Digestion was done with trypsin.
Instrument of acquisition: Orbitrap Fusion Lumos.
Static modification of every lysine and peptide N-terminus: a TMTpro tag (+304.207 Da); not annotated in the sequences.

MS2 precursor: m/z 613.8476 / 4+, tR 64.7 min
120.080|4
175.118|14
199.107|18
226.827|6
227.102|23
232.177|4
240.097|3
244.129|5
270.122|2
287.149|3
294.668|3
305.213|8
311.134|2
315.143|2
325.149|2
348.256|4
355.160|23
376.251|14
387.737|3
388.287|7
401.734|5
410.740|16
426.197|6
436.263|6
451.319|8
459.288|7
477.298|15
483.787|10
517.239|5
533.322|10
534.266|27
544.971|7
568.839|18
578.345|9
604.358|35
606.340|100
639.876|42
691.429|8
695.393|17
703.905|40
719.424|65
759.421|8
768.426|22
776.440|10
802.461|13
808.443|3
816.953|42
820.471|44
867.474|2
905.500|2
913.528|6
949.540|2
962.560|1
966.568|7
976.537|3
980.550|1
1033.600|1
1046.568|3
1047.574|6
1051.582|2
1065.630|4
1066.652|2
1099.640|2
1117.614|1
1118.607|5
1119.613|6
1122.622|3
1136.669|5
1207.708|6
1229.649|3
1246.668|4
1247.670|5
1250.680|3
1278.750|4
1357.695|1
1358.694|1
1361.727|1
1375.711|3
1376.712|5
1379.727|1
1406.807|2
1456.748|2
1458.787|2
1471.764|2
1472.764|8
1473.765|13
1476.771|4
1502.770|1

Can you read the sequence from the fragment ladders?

Taking the precursor at m/z 613.8476 with its charge of 4+, we get a neutral mass of 2451.361 Da.

y ladder, read from the C-terminal end, beginning with water plus a proton (19.018):
y1 175.118: +156.100 = R
y ion 534.266: +359.148 = a gap of unknown composition
y ion 966.568: +432.302 = K(+304.21)
y ion 1065.630: +99.062 = V
y ion 1136.669: +71.039 = A
y ion 1207.708: +71.039 = A
y ion 1278.750: +71.042 = A
y ion 1406.807: +128.057 = Q
Difference between MH+ and the last y ion: 1045.56 = a gap of unknown composition

Series: b; read from: N-terminus; start: a proton (1.007):
b1 376.251: +375.244 = A with the terminal +304.21
b2 477.298: +101.047 = T
b3 606.340: +129.042 = E
b4 719.424: +113.084 = L/I
b5 820.471: +101.047 = T
b7 1046.568: +226.097 = a gap that fits E + P (order open)

Result: ATELT[gap 226.097]QAAAVK[gap 359.148]R, incomplete where a mass is shown. Leu and Ile weigh the same, so both are written L.

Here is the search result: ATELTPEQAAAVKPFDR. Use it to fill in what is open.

PE weighs 226.095, for the gap of 226.097.
PFD weighs 359.148, for the gap of 359.148.
Peptide mass: 2451.362 Da (calculated).

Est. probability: 0.99
Fragment matches: [(606.340, "b3+"), (719.424, "b4+"), (820.471, "b5+"), (816.953, "y12++"), (639.876, "y9++"), (703.905, "y10++"), (604.358, "y8++"), (534.266, "y4+"), (227.102, "internal PE"), (355.160, "internal PEQ"), (768.426, "y11++"), (568.839, "y7++"), (199.107, "internal TP"), (695.393, "y10-NH3++"), (477.298, "b2+"), (376.251, "b1+"), (175.118, "y1+"), (802.461, "b5-H2O+"), (533.322, "y6++"), (483.787, "y5++"), (578.345, "a3+"), (691.429, "a4+"), (759.421, "y11-H2O++"), (305.213, "intact tag"), (544.971, "y12+++"), (966.568, "y5+"), (459.288, "b2-H2O+"), (426.197, "internal PEQA"), (1207.708, "y8+"), (517.239, "y4-NH3+"), (1136.669, "y7+"), (1278.750, "y9+"), (348.256, "a1+"), (120.080, "imm. F"), (1065.630, "y6+"), (1046.568, "b7+"), (808.443, "y12-NH3++"), (867.474, "y13++"), (949.540, "y5-NH3+"), (1406.807, "y10+")]